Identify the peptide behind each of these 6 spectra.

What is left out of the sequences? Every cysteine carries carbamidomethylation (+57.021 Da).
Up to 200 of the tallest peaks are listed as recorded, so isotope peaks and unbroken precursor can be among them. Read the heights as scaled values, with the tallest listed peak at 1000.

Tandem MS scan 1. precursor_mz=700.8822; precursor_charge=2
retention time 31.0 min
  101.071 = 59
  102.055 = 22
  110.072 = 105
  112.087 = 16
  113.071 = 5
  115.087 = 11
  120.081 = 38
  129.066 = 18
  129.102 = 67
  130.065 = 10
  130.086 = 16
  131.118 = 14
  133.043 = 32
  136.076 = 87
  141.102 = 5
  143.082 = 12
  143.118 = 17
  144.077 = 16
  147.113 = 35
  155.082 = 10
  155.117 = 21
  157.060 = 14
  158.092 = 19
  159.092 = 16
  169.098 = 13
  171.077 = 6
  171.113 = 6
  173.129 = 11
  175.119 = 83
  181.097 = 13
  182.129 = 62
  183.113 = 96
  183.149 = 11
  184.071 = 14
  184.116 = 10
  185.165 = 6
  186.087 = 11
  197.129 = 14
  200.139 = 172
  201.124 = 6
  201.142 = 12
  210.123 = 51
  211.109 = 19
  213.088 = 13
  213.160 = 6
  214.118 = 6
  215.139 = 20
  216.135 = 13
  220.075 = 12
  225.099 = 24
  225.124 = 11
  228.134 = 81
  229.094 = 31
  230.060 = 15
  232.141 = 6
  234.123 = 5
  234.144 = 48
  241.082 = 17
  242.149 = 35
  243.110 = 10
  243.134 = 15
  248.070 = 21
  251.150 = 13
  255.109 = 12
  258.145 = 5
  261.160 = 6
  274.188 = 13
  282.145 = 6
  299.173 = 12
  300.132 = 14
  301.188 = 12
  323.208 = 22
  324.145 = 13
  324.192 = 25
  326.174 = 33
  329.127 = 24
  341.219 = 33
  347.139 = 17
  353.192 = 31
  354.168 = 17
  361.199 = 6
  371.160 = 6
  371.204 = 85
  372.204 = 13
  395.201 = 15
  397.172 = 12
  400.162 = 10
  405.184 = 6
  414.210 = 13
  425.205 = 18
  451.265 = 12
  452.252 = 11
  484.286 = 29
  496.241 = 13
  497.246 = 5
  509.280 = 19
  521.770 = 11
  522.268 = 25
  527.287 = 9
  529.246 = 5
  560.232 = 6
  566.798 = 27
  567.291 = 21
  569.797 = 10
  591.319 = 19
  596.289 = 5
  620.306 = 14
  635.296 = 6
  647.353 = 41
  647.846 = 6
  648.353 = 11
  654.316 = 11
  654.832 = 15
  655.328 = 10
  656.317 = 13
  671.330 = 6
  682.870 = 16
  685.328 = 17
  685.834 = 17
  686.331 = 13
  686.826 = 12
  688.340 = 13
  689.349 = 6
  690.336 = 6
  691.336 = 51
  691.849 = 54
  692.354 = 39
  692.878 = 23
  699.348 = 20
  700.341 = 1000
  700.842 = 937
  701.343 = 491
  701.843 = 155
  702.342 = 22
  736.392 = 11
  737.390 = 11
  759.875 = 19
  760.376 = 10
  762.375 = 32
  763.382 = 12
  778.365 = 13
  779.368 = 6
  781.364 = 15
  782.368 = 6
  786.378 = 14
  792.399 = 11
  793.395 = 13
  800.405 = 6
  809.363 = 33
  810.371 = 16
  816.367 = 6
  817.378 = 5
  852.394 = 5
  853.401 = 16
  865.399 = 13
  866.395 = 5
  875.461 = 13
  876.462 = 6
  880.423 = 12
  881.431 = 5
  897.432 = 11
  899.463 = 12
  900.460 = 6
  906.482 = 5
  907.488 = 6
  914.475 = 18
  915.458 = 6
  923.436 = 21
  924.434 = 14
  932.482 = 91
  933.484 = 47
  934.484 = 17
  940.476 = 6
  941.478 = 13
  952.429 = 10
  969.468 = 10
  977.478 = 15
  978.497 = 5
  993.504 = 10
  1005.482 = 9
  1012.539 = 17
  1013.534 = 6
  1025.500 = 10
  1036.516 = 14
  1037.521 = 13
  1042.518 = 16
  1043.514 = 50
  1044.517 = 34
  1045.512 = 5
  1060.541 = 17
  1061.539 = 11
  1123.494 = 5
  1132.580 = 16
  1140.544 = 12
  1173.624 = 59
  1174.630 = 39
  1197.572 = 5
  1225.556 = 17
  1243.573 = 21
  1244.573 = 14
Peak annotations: 147.11 = y1, 234.14 = y2, 371.20 = y3, 484.29 = y4, 647.35 = y5, 762.38 = y6, 875.46 = y7, 932.48 = y8, 1060.54 = y9, 1173.62 = y10, 228.13 = b2, 341.22 = b3, 129.10 = y1-18, 130.09 = y1-17, 216.14 = y2-18, 353.19 = y3-18, 914.48 = y8-18, 915.46 = y8-17, 1043.51 = y9-17, 521.77 = y9-18^2, 210.12 = b2-18, 211.11 = b2-17, 323.21 = b3-18, 324.19 = b3-17, 451.27 = b4-18, 452.25 = b4-17, 736.39 = b7-18, 899.46 = b8-18, 1012.54 = b9-18, 101.07 = a1, 200.14 = a2, 143.12 = GL-28 internal, 158.09 = QG-28 internal, 171.11 = GL internal, 185.17 = VL-28 internal, 186.09 = QG internal, 213.16 = VL internal, 225.10 = HS internal, 242.15 = LQ internal, 251.15 = LH internal, 299.17 = LQG internal, 414.21 = YLH internal, 110.07 = imm(H), 136.08 = imm(Y), 201.14 = a2 isotope, 372.20 = y3 isotope, 648.35 = y5 isotope, 763.38 = y6 isotope, 876.46 = y7 isotope, 900.46 = b8-18 isotope, 933.48 = y8 isotope, 934.48 = y8 2nd isotope, 1013.53 = b9-18 isotope, 1044.52 = y9-17 isotope, 1045.51 = y9-17 2nd isotope, 1061.54 = y9 isotope, 1174.63 = y10 isotope
Putative IDs:
1. QVLQGLDYLHSK - almost certain, 99%
PTMs: none
Calculated mass: 1399.7460 Da
Bond coverage: 10 of 11
Taxon: Homo sapiens

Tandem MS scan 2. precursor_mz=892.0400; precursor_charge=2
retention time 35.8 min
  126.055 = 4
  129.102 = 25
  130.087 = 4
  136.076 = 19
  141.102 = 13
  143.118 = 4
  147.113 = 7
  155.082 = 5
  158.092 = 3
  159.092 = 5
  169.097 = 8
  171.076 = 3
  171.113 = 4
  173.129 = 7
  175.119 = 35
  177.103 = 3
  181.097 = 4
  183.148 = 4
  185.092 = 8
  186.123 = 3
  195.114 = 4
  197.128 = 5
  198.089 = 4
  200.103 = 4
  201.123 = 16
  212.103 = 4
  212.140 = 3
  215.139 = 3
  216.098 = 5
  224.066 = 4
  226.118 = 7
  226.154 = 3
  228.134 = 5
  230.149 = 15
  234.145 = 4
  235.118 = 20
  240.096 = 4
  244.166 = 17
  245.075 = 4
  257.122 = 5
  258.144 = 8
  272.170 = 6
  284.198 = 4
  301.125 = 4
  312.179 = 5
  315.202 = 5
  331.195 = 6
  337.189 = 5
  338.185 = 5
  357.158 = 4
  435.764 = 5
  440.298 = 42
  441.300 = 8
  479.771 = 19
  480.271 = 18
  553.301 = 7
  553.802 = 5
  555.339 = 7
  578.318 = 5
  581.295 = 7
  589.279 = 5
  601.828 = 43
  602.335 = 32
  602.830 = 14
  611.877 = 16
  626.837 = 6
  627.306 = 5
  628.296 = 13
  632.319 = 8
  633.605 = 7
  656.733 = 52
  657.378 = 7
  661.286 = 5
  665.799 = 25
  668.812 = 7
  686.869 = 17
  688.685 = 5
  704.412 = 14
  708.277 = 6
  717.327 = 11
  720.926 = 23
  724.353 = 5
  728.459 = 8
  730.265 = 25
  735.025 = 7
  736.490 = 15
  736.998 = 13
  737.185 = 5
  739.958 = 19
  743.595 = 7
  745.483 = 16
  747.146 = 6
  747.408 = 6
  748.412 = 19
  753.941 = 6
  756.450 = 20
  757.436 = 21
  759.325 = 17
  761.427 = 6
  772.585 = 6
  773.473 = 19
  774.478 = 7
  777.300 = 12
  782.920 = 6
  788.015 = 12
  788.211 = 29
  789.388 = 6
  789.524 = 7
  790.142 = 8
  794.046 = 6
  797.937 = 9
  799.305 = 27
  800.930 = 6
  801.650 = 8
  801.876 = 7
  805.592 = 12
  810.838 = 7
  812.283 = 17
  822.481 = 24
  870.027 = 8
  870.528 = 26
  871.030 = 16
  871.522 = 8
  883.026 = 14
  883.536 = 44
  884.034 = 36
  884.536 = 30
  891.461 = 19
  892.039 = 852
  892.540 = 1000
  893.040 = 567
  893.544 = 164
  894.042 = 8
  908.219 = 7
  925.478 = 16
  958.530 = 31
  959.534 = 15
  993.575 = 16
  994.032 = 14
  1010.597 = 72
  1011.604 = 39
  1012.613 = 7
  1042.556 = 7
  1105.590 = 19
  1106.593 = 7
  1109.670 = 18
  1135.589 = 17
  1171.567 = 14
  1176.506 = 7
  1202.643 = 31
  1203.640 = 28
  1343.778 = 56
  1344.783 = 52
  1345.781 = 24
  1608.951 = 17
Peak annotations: 175.12 = y1, 1010.60 = y10, 1343.78 = y13, 171.11 = b2, 284.20 = b3, 440.30 = b4, 773.47 = b7, 870.53 = b8, 435.76 = b8^2, 1109.67 = b11, 555.34 = b11^2, 611.88 = b12^2, 1608.95 = b16, 158.09 = y1-17, 993.58 = y10-17, 657.38 = b6-17, 756.45 = b7-17, 704.41 = b14-17^2, 143.12 = a2, 745.48 = a7, 883.03 = p-18^2, 883.54 = p-17^2, 892.04 = p^2, 337.19 = PPAA internal, 441.30 = b4 isotope, 774.48 = b7 isotope, 884.03 = p-17^2 isotope, 884.54 = p-17^2 2nd isotope, 892.54 = p^2 isotope, 893.04 = p^2 2nd isotope, 893.54 = p^2 3rd isotope, 1011.60 = y10 isotope, 1012.61 = y10 2nd isotope, 1344.78 = y13 isotope, 1345.78 = y13 2nd isotope
Putative IDs:
1. GLLRPHVPPAAITTLAR - highly likely, 90%
PTMs: none
Calculated mass: 1782.0628 Da
Bond coverage: 8 of 16
Taxon: Homo sapiens

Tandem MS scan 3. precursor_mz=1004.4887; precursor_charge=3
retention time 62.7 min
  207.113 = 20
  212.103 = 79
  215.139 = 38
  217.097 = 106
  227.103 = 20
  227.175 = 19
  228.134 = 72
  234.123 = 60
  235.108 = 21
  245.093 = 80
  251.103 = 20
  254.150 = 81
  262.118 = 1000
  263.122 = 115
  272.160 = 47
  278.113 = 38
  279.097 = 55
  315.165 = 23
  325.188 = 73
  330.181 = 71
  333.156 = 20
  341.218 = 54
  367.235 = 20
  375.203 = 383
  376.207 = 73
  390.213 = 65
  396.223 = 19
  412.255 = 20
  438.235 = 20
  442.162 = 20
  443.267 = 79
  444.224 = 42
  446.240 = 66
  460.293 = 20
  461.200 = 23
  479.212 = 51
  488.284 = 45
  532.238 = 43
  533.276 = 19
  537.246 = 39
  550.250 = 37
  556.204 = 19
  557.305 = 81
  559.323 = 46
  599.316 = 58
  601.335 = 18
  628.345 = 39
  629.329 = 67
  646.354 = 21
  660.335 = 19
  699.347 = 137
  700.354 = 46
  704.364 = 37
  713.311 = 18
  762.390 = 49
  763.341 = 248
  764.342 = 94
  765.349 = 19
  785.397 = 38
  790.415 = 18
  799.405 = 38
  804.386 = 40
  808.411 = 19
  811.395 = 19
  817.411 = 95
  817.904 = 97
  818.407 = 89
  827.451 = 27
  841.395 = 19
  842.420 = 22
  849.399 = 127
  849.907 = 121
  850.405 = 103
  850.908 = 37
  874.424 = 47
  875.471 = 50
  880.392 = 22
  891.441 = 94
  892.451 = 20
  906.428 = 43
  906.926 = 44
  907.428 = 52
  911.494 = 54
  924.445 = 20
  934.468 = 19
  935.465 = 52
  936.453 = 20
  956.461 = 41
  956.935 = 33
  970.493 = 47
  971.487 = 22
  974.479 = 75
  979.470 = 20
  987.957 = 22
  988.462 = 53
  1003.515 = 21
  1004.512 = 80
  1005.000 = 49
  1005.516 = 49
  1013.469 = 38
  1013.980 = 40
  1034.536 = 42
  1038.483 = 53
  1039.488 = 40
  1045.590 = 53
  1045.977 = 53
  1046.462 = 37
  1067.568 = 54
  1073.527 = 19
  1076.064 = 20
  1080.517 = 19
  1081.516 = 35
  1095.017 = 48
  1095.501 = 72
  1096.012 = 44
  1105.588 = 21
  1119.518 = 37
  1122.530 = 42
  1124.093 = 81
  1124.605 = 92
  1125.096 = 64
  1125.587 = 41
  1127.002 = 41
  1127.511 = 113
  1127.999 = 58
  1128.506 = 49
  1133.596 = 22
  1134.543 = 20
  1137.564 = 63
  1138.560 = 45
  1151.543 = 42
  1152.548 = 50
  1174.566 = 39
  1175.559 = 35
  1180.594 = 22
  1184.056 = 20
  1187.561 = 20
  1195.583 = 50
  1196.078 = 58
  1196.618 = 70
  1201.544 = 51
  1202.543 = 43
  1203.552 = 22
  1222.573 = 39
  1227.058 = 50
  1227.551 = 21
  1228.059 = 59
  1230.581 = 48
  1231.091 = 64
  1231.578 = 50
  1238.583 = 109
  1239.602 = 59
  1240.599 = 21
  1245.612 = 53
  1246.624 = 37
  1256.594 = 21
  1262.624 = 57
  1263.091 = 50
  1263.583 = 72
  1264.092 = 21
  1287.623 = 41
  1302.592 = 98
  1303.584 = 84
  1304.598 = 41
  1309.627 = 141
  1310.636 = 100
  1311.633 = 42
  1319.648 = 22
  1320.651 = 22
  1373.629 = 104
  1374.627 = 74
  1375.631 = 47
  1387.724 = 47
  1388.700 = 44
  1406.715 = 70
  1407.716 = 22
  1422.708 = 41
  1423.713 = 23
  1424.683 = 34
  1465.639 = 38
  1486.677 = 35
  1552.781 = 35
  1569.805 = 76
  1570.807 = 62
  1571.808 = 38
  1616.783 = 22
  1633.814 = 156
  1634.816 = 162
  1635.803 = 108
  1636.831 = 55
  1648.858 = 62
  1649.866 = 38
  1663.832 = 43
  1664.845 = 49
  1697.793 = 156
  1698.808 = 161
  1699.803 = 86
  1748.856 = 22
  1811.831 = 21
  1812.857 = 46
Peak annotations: 390.21 = y3, 537.25 = y4, 763.34 = y6, 891.44 = y7, 1038.48 = y8, 1201.54 = y9, 1302.59 = y10, 1373.63 = y11, 1486.68 = y12, 1697.79 = y14, 849.40 = y14^2, 1811.83 = y15, 906.43 = y15^2, 987.96 = y16^2, 1127.00 = y18^2, 1227.06 = y20^2, 262.12 = b2, 375.20 = b3, 488.28 = b4, 559.32 = b5, 646.35 = b6, 699.35 = y6-64, 874.42 = y7-17, 974.48 = y8-64, 1238.58 = y10-64, 1309.63 = y11-64, 1422.71 = y12-64, 817.41 = y14-64^2, 245.09 = b2-17, 628.35 = b6-18, 629.33 = b6-17, 234.12 = a2, 460.29 = a4, 254.15 = IAS-18 internal, 272.16 = IAS internal, 325.19 = PNL internal, 341.22 = NII internal, 396.22 = PNLA internal, 412.26 = NIIA internal, 442.16 = YDY internal, 479.21 = SLYD internal, 556.20 = YDYN internal, 660.34 = PNLATY internal, 263.12 = b2 isotope, 376.21 = b3 isotope, 700.35 = y6-64 isotope, 764.34 = y6 isotope, 765.35 = y6 2nd isotope, 849.91 = y14^2 isotope, 850.41 = y14^2 2nd isotope, 850.91 = y14^2 3rd isotope, 892.45 = y7 isotope, 906.93 = y15^2 isotope, 907.43 = y15^2 2nd isotope, 1039.49 = y8 isotope, 1202.54 = y9 isotope, 1203.55 = y9 2nd isotope, 1227.55 = y20^2 isotope, 1228.06 = y20^2 2nd isotope, 1303.58 = y10 isotope, 1304.60 = y10 2nd isotope, 1310.64 = y11-64 isotope, 1311.63 = y11-64 2nd isotope, 1374.63 = y11 isotope, 1375.63 = y11 2nd isotope, 1423.71 = y12-64 isotope, 1698.81 = y14 isotope, 1699.80 = y14 2nd isotope
Putative IDs:
1. FNIIASLYDYNPNLATYM[Oxidation]KPEM[Oxidation]WGK - almost certain, 99%
PTMs: oxidation on M18 and oxidation on M22
Calculated mass: 3010.4245 Da
Bond coverage: 18 of 24

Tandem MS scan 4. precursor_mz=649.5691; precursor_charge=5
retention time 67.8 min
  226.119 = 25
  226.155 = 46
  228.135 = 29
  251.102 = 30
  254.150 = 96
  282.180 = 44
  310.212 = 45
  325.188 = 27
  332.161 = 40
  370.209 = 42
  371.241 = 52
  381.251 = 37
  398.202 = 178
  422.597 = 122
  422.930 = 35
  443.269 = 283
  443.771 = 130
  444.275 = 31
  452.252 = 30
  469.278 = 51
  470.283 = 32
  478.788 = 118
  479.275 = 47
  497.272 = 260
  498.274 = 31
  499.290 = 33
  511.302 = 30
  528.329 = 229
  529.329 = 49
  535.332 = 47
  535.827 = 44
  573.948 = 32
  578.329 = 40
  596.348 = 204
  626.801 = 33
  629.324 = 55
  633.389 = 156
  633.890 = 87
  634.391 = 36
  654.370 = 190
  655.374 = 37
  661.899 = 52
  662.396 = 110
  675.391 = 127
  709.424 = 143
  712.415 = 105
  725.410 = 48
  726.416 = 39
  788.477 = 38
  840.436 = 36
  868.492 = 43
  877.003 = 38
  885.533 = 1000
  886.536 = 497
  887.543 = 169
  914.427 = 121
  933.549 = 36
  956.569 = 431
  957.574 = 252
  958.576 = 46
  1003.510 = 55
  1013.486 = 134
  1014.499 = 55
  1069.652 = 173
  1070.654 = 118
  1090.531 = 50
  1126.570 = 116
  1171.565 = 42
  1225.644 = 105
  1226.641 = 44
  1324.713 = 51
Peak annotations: 528.33 = y4, 675.39 = y5, 788.48 = y6, 885.53 = y7, 443.27 = y7^2, 956.57 = y8, 478.79 = y8^2, 1069.65 = y9, 535.33 = y9^2, 633.39 = y11^2, 422.60 = y11^3, 661.90 = y12^2, 398.20 = b5, 497.27 = b6, 596.35 = b7, 709.42 = b8, 511.30 = y4-17, 578.33 = b7-18, 370.21 = a5, 469.28 = a6, 226.12 = PQ internal, 228.14 = VQ internal, 254.15 = GPV internal, 282.18 = IAP internal, 310.21 = PVI internal, 381.25 = PVIA internal, 422.93 = y11^3 isotope, 443.77 = y7^2 isotope, 444.28 = y7^2 2nd isotope, 470.28 = a6 isotope, 498.27 = b6 isotope, 529.33 = y4 isotope, 633.89 = y11^2 isotope, 634.39 = y11^2 2nd isotope, 886.54 = y7 isotope, 887.54 = y7 2nd isotope, 957.57 = y8 isotope, 958.58 = y8 2nd isotope, 1070.65 = y9 isotope
Putative IDs:
1. SGGPVVVLVQLEREEEVTGPVIAPLFPQKR - highly likely, 90%
PTMs: none
Calculated mass: 3242.8027 Da
Bond coverage: 12 of 29
Taxon: Homo sapiens

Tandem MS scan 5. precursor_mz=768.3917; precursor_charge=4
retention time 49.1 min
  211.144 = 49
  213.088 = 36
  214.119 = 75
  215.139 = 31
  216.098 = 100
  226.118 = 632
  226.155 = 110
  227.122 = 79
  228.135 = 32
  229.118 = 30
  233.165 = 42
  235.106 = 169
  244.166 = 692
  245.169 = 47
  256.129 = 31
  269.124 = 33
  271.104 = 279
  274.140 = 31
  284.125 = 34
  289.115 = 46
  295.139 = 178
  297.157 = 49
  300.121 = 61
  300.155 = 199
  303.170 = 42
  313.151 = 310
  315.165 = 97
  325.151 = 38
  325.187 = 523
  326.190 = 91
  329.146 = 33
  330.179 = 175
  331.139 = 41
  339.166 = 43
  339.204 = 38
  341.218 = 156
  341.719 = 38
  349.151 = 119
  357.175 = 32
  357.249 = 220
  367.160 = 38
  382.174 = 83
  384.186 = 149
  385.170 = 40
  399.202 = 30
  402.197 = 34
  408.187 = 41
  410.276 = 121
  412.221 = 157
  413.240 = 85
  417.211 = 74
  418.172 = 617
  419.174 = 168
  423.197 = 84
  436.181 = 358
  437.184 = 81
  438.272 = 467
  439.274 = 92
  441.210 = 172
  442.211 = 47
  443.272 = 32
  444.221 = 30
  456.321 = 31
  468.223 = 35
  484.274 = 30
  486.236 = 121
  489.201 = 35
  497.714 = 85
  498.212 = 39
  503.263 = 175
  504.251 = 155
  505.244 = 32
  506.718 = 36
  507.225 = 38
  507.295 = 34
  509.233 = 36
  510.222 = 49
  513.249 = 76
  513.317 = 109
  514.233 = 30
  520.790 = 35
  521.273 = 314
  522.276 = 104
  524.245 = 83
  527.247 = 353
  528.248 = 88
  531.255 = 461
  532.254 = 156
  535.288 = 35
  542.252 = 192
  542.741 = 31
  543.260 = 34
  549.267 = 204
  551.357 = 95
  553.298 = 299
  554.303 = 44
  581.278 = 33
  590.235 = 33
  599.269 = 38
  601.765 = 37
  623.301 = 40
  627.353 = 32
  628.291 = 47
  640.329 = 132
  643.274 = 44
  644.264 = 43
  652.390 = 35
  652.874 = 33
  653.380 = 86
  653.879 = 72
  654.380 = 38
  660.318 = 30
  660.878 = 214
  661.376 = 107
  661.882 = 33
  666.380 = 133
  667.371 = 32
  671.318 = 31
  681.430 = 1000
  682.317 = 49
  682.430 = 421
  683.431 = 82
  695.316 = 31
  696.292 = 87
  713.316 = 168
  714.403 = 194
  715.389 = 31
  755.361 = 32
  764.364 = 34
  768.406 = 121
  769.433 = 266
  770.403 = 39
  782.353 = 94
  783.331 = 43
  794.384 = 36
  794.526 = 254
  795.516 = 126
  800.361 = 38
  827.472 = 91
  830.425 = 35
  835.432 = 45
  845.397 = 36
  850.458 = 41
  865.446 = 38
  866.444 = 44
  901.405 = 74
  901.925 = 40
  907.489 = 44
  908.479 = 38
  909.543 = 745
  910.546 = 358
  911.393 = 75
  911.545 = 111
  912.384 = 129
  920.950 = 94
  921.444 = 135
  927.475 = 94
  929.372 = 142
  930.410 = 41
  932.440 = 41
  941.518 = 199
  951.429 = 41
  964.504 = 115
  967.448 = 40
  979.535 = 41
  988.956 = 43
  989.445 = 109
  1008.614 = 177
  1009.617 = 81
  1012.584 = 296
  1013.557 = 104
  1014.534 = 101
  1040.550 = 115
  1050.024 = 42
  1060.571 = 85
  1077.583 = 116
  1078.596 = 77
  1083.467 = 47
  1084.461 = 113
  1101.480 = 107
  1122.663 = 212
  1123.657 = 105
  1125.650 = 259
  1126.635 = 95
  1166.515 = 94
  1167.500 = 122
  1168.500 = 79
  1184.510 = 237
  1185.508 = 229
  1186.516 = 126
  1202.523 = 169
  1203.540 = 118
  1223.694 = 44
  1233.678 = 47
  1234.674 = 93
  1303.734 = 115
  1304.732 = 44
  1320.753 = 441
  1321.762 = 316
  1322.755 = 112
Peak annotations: 244.17 = y2, 357.25 = y3, 456.32 = y4, 681.43 = y6, 341.22 = y6^2, 794.53 = y7, 909.54 = y8, 1008.61 = y9, 1122.66 = y10, 1223.69 = y11, 1320.75 = y12, 660.88 = y12^2, 235.11 = b2, 349.15 = b3, 436.18 = b4, 549.27 = b5, 226.16 = y2-18, 1303.73 = y12-17, 331.14 = b3-18, 418.17 = b4-18, 531.26 = b5-18, 408.19 = a4, 521.27 = a5, 256.13 = TAT-18 internal, 271.10 = SNS-18 internal, 274.14 = TAT internal, 289.12 = SNS internal, 295.14 = PQS-18 internal, 297.16 = NSI-18 internal, 300.16 = TPT internal, 313.15 = PQS internal, 315.17 = NSI internal, 325.19 = PQV internal, 329.15 = NVD internal, 339.20 = IPQ internal, 402.20 = SNSI internal, 412.22 = NSIP internal, 438.27 = LPQV internal, 441.21 = PQSQ internal, 527.25 = PTNVD internal, 640.33 = PTNVDL internal, 245.17 = y2 isotope, 326.19 = PQV internal isotope, 341.72 = y6^2 isotope, 419.17 = b4-18 isotope, 437.18 = b4 isotope, 439.27 = LPQV internal isotope, 442.21 = PQSQ internal isotope, 522.28 = a5 isotope, 528.25 = PTNVD internal isotope, 532.25 = b5-18 isotope, 661.38 = y12^2 isotope, 661.88 = y12^2 2nd isotope, 682.43 = y6 isotope, 683.43 = y6 2nd isotope, 910.55 = y8 isotope, 911.55 = y8 2nd isotope, 1009.62 = y9 isotope, 1123.66 = y10 isotope, 1304.73 = y12-17 isotope, 1321.76 = y12 isotope, 1322.76 = y12 2nd isotope
Putative IDs:
1. FSNSIPQSQTGNSETATPTNVDLPQVIPK - highly likely, 90%
PTMs: none
Calculated mass: 3069.5255 Da
Bond coverage: 14 of 28
Taxon: Homo sapiens

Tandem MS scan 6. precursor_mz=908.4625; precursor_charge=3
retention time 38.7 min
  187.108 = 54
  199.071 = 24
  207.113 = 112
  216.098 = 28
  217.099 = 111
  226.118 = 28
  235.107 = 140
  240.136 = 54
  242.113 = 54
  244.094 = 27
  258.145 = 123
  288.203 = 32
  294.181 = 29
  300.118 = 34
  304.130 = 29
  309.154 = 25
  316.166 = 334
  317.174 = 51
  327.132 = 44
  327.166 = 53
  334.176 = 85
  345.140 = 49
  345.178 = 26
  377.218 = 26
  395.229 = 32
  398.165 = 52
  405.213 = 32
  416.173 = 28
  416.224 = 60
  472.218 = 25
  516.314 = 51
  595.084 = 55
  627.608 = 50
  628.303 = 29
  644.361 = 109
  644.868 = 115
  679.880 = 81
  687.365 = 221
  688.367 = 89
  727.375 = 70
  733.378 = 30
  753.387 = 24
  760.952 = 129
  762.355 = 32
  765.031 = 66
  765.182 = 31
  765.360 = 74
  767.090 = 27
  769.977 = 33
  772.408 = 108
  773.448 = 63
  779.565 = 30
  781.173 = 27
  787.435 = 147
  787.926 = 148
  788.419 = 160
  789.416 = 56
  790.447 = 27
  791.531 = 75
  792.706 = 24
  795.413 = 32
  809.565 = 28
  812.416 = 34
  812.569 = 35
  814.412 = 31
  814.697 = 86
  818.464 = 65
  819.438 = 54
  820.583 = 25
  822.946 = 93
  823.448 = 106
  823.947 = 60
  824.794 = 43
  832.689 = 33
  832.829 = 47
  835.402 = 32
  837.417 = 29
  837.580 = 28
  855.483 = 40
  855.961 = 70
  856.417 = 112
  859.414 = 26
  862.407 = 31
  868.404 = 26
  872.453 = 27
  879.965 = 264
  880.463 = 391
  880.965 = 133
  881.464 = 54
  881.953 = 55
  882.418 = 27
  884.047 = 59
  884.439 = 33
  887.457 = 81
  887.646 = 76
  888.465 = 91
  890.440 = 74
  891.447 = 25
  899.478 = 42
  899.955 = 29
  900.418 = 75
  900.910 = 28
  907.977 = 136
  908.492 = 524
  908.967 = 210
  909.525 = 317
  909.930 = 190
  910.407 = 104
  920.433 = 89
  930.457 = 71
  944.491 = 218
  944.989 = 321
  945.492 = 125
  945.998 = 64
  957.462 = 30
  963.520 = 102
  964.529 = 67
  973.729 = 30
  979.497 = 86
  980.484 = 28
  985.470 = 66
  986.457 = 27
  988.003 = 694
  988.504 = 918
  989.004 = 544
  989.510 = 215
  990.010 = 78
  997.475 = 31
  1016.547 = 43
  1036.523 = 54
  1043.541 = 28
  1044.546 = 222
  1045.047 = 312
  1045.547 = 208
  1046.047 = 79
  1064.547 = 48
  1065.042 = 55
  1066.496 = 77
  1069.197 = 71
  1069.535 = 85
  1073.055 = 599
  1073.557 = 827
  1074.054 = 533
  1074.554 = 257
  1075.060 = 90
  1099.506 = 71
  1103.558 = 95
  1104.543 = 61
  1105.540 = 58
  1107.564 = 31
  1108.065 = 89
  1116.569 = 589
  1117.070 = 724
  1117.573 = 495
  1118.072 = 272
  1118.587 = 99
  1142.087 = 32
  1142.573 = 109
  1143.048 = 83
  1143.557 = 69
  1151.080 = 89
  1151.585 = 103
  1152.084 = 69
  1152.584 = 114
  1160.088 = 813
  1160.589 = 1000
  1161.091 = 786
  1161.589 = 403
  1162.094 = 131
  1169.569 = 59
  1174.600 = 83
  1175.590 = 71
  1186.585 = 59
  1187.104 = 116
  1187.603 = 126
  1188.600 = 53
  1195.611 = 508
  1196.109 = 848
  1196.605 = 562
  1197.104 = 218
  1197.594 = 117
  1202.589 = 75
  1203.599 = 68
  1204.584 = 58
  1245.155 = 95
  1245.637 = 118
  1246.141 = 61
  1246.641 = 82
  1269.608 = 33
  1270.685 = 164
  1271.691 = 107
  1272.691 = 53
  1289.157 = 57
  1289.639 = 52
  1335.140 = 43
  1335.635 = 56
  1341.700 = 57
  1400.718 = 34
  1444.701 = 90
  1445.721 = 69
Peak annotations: 753.39 = y6, 963.52 = y8, 644.36 = y11^2, 679.88 = y12^2, 822.95 = y15^2, 879.97 = y16^2, 944.49 = y17^2, 988.00 = y18^2, 1044.55 = y19^2, 1073.06 = y20^2, 1116.57 = y21^2, 1160.09 = y22^2, 1195.61 = y23^2, 235.11 = b2, 334.18 = b3, 405.21 = b4, 1270.69 = y11-17, 979.50 = y18-17^2, 1064.55 = y20-17^2, 1107.56 = y21-18^2, 1108.07 = y21-17^2, 1151.08 = y22-18^2, 1187.10 = y23-17^2, 217.10 = b2-18, 316.17 = b3-18, 207.11 = a2, 377.22 = a4, 187.11 = SV internal, 216.10 = SQ internal, 240.14 = APA internal, 244.09 = EN internal, 258.15 = SVA internal, 345.18 = SVAS internal, 644.87 = y11^2 isotope, 823.45 = y15^2 isotope, 823.95 = y15^2 2nd isotope, 880.46 = y16^2 isotope, 880.97 = y16^2 2nd isotope, 881.46 = y16^2 3rd isotope, 944.99 = y17^2 isotope, 945.49 = y17^2 2nd isotope, 946.00 = y17^2 3rd isotope, 964.53 = y8 isotope, 988.50 = y18^2 isotope, 989.00 = y18^2 2nd isotope, 989.51 = y18^2 3rd isotope, 1045.05 = y19^2 isotope, 1045.55 = y19^2 2nd isotope, 1046.05 = y19^2 3rd isotope, 1065.04 = y20-17^2 isotope, 1073.56 = y20^2 isotope, 1074.05 = y20^2 2nd isotope, 1074.55 = y20^2 3rd isotope, 1117.07 = y21^2 isotope, 1117.57 = y21^2 2nd isotope, 1118.07 = y21^2 3rd isotope, 1151.59 = y22-18^2 isotope, 1152.08 = y22-18^2 2nd isotope, 1152.58 = y22-18^2 3rd isotope, 1160.59 = y22^2 isotope, 1161.09 = y22^2 2nd isotope, 1161.59 = y22^2 3rd isotope, 1187.60 = y23-17^2 isotope, 1196.11 = y23^2 isotope, 1196.61 = y23^2 2nd isotope, 1197.10 = y23^2 3rd isotope, 1271.69 = y11-17 isotope, 1272.69 = y11-17 2nd isotope
Putative IDs:
1. FSVASSGLSENASQAPARPLSTNLYR - almost certain, 99%
PTMs: none
Calculated mass: 2722.3675 Da
Bond coverage: 14 of 25
Taxon: Homo sapiens

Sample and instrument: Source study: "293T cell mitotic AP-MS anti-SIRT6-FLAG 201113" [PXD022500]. The sample was taken from Homo sapiens. Paclitaxel-arrested 293T cells lysed, anti-FLAG immunoprecipitation, SDS-PAGE, in-gel tryptic digestion; nano-LC C18 120 min gradient, Q Exactive HF-X DDA, ion trap CID MS/MS; Sequest HT/Proteome Discoverer and SAINT scoring. Sample conditions: strain: HEK293T; material: cells; treatment: paclitaxel (mitotic arrest); time: mitosis; medium: DMEM with 10% fetal bovine serum; extract: anti-FLAG immunoprecipitation, in-gel digest. Cleavage enzyme: trypsin. The method of fragmentation was HCD.